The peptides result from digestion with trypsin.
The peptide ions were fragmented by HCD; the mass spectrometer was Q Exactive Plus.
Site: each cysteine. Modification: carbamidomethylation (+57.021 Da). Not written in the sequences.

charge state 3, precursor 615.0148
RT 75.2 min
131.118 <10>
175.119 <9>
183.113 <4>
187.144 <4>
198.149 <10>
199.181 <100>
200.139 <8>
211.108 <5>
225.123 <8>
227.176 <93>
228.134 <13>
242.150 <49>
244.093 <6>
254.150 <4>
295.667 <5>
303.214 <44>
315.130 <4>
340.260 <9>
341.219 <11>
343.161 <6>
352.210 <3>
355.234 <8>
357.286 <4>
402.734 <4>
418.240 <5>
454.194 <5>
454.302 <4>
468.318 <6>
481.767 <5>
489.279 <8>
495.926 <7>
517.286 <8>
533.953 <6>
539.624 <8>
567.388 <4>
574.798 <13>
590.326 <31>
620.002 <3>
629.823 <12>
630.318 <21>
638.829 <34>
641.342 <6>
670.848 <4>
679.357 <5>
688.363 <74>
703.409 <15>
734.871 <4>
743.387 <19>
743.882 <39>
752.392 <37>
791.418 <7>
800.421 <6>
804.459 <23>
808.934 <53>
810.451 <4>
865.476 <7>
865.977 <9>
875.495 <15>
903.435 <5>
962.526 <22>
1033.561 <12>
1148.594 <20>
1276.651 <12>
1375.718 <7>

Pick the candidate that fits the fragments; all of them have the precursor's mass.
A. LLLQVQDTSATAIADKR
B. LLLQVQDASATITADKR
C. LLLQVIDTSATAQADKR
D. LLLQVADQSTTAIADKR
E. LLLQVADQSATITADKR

Best fit: B
How many b and y ions match? 19 for A, 28 for B, 15 for C, 18 for D and 24 for E.

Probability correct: 99%
Fragment matches:
y1 175.119
a2 199.181
internal QV-CO 200.139
b2 227.176
internal QV 228.134
internal LQ 242.150
internal QD 244.093
y5++ 295.667
y2 303.214
internal QDA 315.130
b3 340.260
internal LQV 341.219
internal VQD 343.161
y6++ 352.210
internal LLQ 355.234
y7++ 402.734
y3 418.240
internal LLQV 454.302
b4 468.318
y9++ 481.767
y4 489.279
y10++ 517.286
y15+++ 539.624
b5 567.388
y11++ 574.798
y5 590.326
y12-H2O++ 629.823
y12-NH3++ 630.318
y12++ 638.829
y13-H2O++ 679.357
y13++ 688.363
y6 703.409
y14-H2O++ 743.387
y14-NH3++ 743.882
y14++ 752.392
y15-NH3++ 800.421
y7 804.459
y15++ 808.934
y16++ 865.476
y16++ M+1 865.977
y8 875.495
y9 962.526
y10 1033.561
y11 1148.594
y12 1276.651
y13 1375.718